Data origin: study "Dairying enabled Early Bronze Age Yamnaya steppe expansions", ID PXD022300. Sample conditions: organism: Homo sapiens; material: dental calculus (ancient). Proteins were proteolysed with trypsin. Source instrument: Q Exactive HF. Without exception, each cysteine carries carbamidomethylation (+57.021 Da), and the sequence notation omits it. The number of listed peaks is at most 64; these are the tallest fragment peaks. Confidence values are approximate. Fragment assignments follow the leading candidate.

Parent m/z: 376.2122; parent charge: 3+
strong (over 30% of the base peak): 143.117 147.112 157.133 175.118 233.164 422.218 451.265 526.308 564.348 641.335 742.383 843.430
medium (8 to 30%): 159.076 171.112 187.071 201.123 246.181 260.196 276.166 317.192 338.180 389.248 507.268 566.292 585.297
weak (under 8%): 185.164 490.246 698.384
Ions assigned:
y1	175.12
y2	276.17
y3	389.25
y4	526.31
y5	641.34
y6	742.38
y7	843.43
y7²⁺	422.22
y9²⁺	507.27
b2	171.11
a2	143.12
Ranking: {"LGITTDHITR": "99%"}
PTMs: none; Calculated monoisotopic mass: 1125.6142 Da; Precursor error: +0.5 ppm; Cleavages seen: 9 of 9; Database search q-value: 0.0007; Observed mass: 1125.615 Da; Order taken from the database: none